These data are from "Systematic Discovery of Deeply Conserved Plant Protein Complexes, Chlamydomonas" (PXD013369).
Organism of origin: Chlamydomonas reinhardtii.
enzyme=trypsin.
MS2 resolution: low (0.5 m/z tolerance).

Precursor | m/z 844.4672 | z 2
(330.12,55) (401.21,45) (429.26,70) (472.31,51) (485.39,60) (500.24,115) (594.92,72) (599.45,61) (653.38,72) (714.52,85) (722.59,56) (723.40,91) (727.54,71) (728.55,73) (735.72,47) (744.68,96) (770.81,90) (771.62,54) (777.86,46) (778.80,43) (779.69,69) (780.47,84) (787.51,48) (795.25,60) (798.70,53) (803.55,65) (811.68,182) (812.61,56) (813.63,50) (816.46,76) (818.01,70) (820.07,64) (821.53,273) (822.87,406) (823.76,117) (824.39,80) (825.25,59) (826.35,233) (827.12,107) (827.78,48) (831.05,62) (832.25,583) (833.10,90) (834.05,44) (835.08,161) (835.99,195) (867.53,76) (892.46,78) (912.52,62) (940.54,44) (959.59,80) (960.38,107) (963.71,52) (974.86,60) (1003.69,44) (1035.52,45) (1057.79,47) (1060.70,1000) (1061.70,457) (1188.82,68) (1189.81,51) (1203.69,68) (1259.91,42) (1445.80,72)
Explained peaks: b3 = 330.12, a4 = 401.21, b4 = 429.26, a5 = 472.31, y5 = 485.39, b5 = 500.24, y13²⁺ = 594.92, y7 = 653.38, y16²⁺ = 744.68, y9-H2O = 803.55, y9 = 821.53, b9 = 867.53, y10 = 892.46, y11 = 963.71, b11 = 1035.52, y12 = 1060.70, y12 iso1 = 1061.70, y13 = 1188.82, y13 iso1 = 1189.81, b13 = 1203.69, y14 = 1259.91
Top candidate: AEEVAKPAAPAPAPVAAK
Confidence: 0.99
Modifications: none
Elemental formula: C76H126N20O23
Mass error: -6.3 ppm
Bonds covered: 10 of 17
Organism: Chlamydomonas reinhardtii
Measured neutral mass: 1686.920 Da
Order not fixed by the main ion series: A1-E2, P10-A11, P12-A13, P14-K18